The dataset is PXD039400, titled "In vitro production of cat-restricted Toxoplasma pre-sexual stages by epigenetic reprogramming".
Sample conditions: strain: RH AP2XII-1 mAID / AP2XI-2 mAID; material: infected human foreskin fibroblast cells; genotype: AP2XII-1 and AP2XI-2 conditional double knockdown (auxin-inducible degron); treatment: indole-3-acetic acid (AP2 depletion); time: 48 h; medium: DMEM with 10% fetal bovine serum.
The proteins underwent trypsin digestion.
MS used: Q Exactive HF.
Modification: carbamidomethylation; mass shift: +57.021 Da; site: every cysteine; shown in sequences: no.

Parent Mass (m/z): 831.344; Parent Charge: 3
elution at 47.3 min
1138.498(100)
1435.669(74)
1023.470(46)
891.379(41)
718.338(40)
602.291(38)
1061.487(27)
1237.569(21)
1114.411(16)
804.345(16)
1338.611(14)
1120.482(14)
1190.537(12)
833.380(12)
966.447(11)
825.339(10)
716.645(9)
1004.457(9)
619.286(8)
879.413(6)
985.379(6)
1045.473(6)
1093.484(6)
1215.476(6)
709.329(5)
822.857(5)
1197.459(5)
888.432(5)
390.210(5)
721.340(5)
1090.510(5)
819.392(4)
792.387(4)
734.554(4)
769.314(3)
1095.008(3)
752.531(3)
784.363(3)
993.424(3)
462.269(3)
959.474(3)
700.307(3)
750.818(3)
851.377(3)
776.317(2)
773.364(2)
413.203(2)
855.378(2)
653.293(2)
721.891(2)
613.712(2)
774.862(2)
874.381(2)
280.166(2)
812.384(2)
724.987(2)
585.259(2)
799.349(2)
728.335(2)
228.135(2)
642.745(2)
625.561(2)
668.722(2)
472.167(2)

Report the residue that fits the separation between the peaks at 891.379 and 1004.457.
Gap of 113.078 observed, consistent with residue mass 113.084 for leucine or isoleucine (L/I).

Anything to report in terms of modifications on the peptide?
None to report.

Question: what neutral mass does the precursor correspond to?
2491.010 Da, where the mass equals 3 times (m/z − 1.00728).

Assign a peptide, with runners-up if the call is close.
LADHSEGDCETSEGLSSDPDSQR (prob. 99%)

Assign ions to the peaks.
y3 390.210
y5-NH3 585.259
y5 602.291
b12-H2O^2 642.745
b6 653.293
y7 804.345
b8 825.339
y8 891.379
b9 985.379
y9 1004.457
y10 1061.487
b10 1114.411
y11 1190.537
b11-H2O 1197.459
b11 1215.476

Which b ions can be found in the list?
b6, b8, b9, b10 and b11.

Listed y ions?
y3, y5, y7, y8, y9, y10 and y11.